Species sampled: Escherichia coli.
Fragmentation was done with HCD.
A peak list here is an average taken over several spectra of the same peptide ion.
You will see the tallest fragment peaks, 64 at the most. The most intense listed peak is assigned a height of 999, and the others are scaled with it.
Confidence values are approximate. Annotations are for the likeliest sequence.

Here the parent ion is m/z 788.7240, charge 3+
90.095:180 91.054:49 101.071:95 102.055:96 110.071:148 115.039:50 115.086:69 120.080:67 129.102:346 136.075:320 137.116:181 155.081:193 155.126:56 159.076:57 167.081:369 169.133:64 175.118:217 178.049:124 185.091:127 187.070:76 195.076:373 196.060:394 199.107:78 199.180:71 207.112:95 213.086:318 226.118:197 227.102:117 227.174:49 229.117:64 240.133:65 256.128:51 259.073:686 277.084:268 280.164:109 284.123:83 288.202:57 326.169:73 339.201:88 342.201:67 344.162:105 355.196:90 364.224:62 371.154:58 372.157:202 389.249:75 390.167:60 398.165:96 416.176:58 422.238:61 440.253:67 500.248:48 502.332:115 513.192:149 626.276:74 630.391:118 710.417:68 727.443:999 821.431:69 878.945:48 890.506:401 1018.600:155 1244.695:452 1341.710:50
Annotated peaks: y1 +R = 175.118, y2 +I = 288.202, y3 +T = 389.249, y4 +L = 502.332, y5 +Q = 630.391, y6 +P = 727.443, y6^2+ = 364.224, y7 +Y = 890.506, y8 +K = 1018.600, y10 +PE = 1244.695, b2 +EM[Oxidation] = 277.084, b3 +L = 390.167, y6-NH3 = 710.417, y11-NH3 = 1341.710, b2-CH4SO = 213.086, b2-H2O = 259.073, b3-CH4SO = 326.169, b3-H2O = 372.157, a1 = 102.055, internal DA-CO = 159.076, internal DA = 187.070, internal PE-CO = 199.107, internal LL-CO = 199.180, internal PQ = 226.118, internal PE = 227.102, internal LL = 227.174, internal LD = 229.117, internal PQL = 339.201, internal LLD = 342.201, internal PEK = 355.196, internal PQLT = 440.253, immonium Q = 101.071, immonium Y = 136.075
Top hit: EM[Oxidation]LLDAM[Carbamidomethyl]ENPEKYPQLTIR
Assignment confidence: more likely than not
Also possible: EM[Oxidation]LLD[Carbamidomethyl]AMENPEKYPQLTIR - less likely; EM[Oxidation]LLDAME[Carbamidomethyl]NPEKYPQLTIR - less likely
Taxon: Escherichia coli